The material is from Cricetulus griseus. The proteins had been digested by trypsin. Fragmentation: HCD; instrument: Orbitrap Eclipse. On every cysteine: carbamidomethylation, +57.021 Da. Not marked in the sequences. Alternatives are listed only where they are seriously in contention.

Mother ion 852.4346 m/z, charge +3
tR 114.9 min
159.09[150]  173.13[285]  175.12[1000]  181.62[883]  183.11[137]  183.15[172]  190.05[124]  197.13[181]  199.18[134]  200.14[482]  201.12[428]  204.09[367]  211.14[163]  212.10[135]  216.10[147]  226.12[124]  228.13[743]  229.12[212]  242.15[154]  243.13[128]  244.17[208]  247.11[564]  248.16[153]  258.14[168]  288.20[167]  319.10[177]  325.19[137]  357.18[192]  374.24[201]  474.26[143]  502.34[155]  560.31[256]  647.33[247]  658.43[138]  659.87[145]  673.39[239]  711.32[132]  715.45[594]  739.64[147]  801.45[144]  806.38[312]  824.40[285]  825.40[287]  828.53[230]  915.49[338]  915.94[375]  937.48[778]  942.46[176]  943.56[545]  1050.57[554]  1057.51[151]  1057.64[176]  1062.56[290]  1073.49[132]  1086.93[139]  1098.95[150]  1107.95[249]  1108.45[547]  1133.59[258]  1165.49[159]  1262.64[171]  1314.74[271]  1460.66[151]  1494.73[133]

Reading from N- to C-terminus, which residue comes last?
It is lysine (K).

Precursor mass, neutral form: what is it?
From (m/z − 1.00728) × 3 we get 2554.282 Da.

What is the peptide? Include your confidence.
1. (ac)-MELAHSLLLNEEAFNQLGEVQK	near certain

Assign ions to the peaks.
y2-NH3+: 258.14
int LNE: 357.18
y3+: 374.24
y5+: 560.31
b11++: 647.33
y6+: 673.39
b6+: 711.32
y7+: 801.45
b7-H2O+: 806.38
b7+: 824.40
b7+ iso1: 825.40
y8+: 915.49
b8+: 937.48
b9+: 1050.57
y9+: 1062.56
y10+: 1133.59
y11+: 1262.64
Likely co-fragmented peptide: TVASPDVTVEAAVEQIDIGGVTLLR (3+), giving y1+ 175.12, b2+ 201.12, y2+ 288.20, y4+ 502.34, y6+ 658.43, y7+ 715.45, y8+ 828.53, y9+ 943.56